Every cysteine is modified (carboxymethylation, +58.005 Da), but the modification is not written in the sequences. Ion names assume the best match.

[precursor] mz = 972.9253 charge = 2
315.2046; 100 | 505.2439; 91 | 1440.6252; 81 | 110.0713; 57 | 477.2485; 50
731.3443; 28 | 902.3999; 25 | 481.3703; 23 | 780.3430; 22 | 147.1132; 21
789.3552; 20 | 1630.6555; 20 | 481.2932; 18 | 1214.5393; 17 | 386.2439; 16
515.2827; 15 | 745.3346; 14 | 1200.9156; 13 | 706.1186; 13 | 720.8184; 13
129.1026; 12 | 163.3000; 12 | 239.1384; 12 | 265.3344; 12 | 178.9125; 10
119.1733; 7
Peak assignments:
110.0713  imm(H)
129.1026  y1-H2O
147.1132  y1
239.1384  b2
315.2046  y3
386.2439  y4
477.2485  a4
505.2439  b4
515.2827  y5
720.8184  y14++
731.3443  b6
745.3346  y7
780.3430  y15-H2O++
789.3552  y15++
902.3999  y17++
1214.5393  y12
1440.6252  y14
1630.6555  b15
Proposed sequence: (+27.99)-LPEHPEGGEPEDDEAPAK
ID confidence: 85%
Mods: formylation on the N-terminus
Theoretical neutral mass: 1943.8385 Da
Intensity explained: 85%
Cleavages seen: 10 of 17
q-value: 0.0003
From protein: Cell growth-regulating nucleolar protein (LYAR, Q9NX58)
Residues: 289-306
Species: Homo sapiens
Residues whose order the peaks leave open: P5-E6, G7-E11, P16-A17

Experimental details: Origin (species): Homo sapiens. Recorded for this sample: material: immortalized podocytes, streptavidin pulldown; treatment: BioID bait Rac1; genotype: wild type. Digestion protease: trypsin. The instrument was Orbitrap Fusion.